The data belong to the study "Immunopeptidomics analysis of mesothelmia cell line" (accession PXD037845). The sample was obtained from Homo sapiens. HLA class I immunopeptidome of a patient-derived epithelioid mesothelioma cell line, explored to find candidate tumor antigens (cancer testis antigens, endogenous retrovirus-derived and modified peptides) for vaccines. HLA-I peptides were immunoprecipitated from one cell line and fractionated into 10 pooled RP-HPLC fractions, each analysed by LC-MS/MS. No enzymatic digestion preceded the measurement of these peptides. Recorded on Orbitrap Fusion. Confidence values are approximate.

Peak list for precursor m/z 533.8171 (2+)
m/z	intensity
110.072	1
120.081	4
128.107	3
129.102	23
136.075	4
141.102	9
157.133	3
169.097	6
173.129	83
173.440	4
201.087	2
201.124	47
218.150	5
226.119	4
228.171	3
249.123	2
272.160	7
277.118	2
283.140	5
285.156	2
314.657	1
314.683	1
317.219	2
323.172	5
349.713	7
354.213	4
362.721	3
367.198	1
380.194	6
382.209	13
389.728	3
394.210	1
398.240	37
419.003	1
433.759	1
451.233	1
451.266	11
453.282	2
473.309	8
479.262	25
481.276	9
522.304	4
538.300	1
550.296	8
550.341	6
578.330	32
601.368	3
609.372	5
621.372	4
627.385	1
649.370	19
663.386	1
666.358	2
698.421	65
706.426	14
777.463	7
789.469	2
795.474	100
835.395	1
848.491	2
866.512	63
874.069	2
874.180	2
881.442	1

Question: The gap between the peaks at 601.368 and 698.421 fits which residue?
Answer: The gap comes to 97.053. The residue that fits is proline (P), residue mass 97.053.

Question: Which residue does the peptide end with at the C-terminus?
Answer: A (alanine).

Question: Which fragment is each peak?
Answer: 218.150 y2 | 317.219 y3 | 473.309 y5 | 601.368 y6 | 698.421 y7 | 349.713 y7++ | 795.474 y8 | 398.240 y8++ | 866.512 y9 | 433.759 y9++ | 201.124 b2 | 272.160 b3 | 389.728 y8-NH3++ | 173.129 a2 | 141.102 internal AP-CO | 169.097 internal AP | 226.119 internal PQ | 228.171 internal VK | 283.140 internal PQG | 285.156 internal QGV | 323.172 internal PPQ | 380.194 internal PPQG | 382.209 internal PQGV | 394.210 internal APPQ | 479.262 internal PPQGV | 481.276 internal PQGVV | 578.330 internal PPQGVV | 609.372 internal PQGVVK

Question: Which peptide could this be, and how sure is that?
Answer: {"TVAPPQGVVKA": "confident, 99%"}